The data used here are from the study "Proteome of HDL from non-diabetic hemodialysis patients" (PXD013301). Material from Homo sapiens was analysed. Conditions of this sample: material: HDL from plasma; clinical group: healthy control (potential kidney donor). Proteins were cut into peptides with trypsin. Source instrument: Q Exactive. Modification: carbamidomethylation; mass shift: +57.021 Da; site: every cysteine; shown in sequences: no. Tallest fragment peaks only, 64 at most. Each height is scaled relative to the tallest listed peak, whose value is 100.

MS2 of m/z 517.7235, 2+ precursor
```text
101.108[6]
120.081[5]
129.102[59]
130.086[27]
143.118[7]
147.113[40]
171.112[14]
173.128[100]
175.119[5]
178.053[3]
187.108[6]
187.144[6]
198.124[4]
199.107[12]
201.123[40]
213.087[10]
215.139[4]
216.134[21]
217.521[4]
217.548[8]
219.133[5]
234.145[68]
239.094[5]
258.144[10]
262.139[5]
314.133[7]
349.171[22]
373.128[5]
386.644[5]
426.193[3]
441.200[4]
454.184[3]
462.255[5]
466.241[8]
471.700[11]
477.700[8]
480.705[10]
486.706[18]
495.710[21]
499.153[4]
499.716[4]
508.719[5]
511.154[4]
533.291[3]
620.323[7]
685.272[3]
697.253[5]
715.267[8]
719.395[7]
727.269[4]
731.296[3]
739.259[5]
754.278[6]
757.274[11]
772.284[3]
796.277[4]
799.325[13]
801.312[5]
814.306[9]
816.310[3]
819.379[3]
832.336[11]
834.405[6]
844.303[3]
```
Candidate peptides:
* SLTSCLDSK, carrying an aluminium ion in place of three protons (+23.958 Da) at an undetermined site	very likely
From protein: Apolipoprotein M (APOM, O95445); Protein positions: 163-171; Observed mass: 1033.432 Da
Ions assigned:
- imm(K), 101.108
- y1-H2O, 129.102
- y1-NH3, 130.086
- y1, 147.113
- a2, 173.128
- internal LT-CO, 187.144
- b2, 201.123
- internal LT, 215.139
- y2-H2O, 216.134
- y2, 234.145
- y3, 373.128
- p-H2O(2+), 508.719
- y6-H2O, 715.267
- y7-H2O, 816.310